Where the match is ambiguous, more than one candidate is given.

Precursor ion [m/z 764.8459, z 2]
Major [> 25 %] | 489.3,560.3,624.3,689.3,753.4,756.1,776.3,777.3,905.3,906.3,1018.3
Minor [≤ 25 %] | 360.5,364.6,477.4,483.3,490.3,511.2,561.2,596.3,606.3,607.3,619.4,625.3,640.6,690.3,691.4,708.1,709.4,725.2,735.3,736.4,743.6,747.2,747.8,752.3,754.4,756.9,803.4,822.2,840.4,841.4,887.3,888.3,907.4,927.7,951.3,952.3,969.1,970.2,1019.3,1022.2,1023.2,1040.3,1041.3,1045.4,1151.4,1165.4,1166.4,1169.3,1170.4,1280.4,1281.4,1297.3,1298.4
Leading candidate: FTDFLESEAEQGR (99%)
PTMs: none; Molecular formula: C66H97N17O25; Theoretical neutral mass: 1527.6842 Da; Matched intensity: 82%; Cleavages seen: 10 of 12; Protein match: Uncharacterized protein (BEMITA_LOCUS14032, A0A9P0F813); Position in protein: 215-227; Organism: Bemisia tabaci; Observed mass: 1527.677 Da; Residues whose order the peaks leave open: F1-T2, G12-R13
Matched peaks: y8 905.3 | y7 776.3 | parent-H2O^2 756.1 | y5 560.3 | y9 1018.3 | b6 753.4 | y8 M+1 906.3 | b5 624.3 | y4 489.3 | y6 689.3 | y7 M+1 777.3 | b5-H2O 606.3 | y9 M+1 1019.3 | b9 1040.3 | y11 1280.4 | b6 M+1 754.4 | y6 M+1 690.3 | b6-H2O 735.3 | b7-H2O 822.2 | b10 1169.3 | a4 483.3 | y8-H2O 887.3 | y10 1165.4 | b11 1297.3 | y5 M+1 561.2 | b7 840.4 | a5 596.3 | b9 M+1 1041.3 | b5 M+1 625.3 | b4 511.2 | y11 M+1 1281.4 | b8-H2O 951.3 | b11 M+1 1298.4 | y8-H2O M+1 888.3 | b6-H2O M+1 736.4 | b10 M+1 1170.4 | y10 M+1 1166.4 | b7 M+1 841.4 | y4 M+1 490.3 | b8-H2O M+1 952.3 | b5-H2O M+1 607.3 | a6 725.2 | b10-H2O 1151.4

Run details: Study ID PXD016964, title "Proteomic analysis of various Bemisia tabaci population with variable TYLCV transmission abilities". The sample was taken from Bemisia tabaci. Conditions of this sample: material: whole adult insects; medium: cotton seedlings. The peptides come from proteins digested with trypsin. The instrument was LTQ Orbitrap Velos. Fragment tolerance: 0.5 m/z.